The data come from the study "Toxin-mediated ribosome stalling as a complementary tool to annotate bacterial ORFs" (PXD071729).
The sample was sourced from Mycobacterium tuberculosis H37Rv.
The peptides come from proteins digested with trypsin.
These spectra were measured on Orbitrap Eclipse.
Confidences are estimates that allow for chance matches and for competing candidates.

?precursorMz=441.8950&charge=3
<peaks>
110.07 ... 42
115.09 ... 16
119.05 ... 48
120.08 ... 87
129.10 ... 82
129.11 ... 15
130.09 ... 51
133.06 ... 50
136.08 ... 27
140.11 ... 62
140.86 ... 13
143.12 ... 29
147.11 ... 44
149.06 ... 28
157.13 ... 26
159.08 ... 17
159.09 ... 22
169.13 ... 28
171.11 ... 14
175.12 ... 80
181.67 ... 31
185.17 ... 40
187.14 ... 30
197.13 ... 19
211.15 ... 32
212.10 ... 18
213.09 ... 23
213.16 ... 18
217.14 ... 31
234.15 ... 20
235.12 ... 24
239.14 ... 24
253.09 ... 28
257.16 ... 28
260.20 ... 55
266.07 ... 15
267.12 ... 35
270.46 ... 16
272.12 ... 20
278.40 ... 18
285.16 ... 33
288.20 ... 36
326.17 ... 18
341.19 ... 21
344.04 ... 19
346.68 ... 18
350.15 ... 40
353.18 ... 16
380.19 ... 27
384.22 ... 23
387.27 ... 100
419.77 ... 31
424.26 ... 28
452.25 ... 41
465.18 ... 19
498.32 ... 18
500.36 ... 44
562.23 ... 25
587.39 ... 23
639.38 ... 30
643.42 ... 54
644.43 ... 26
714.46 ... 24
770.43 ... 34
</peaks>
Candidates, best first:
- DPHDPDFLVLR, 0.99
Mods: none | Precursor error: +1.0 ppm | Intensity explained: 24% | Source protein: ESX-3 secretion system protein EccC3 (eccC3, P9WNA9) | Organism: Mycobacterium tuberculosis | Residues the ladder does not order: D1-P2, D6-F7
Annotated peaks:
  110.07 immonium H
  120.08 immonium F
  175.12 y1
  213.09 b2
  288.20 y2
  350.15 b3
  387.27 y3
  465.18 b4
  500.36 y4
  562.23 b5